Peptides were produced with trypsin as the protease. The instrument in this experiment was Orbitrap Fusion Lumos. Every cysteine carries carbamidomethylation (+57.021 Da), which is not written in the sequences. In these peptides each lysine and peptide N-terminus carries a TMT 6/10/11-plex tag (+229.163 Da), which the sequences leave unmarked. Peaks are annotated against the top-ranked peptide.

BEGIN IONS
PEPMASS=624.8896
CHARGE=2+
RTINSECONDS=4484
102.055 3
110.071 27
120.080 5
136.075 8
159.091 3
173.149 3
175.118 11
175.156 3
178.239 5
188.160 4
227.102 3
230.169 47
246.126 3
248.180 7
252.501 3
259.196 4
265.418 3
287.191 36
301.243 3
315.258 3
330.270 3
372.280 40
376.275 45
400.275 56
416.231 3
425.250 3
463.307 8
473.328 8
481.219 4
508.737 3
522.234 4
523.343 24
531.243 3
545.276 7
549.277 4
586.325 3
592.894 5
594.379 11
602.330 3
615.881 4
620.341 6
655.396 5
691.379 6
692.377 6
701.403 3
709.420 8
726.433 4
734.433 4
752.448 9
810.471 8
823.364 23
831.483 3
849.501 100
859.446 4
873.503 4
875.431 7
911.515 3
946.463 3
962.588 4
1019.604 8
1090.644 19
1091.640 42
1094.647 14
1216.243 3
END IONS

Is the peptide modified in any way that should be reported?
No, there is none to report.

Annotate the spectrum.
- immonium F, 120.080
- cleaved tag, 230.169
- a1, 259.196
- b1, 287.191
- a2, 372.280
- y1, 376.275
- b2, 400.275
- y6(2+), 425.250
- y2, 523.343
- y3, 594.379
- precursor-H2O(2+), 615.881
- b5, 655.396
- b6, 726.433
- y5-H2O, 734.433
- y5, 752.448
- y6-H2O, 831.483
- y6, 849.501
- b7, 873.503
- y7, 962.588

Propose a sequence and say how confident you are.
GIPGTAFK
Match confidence: confident

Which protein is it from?
Glycine cleavage system P protein (GLDC, A0ABI7X759), residues 506 to 513.

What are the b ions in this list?
b1, b2, b5, b6 and b7.

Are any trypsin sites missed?
It has none.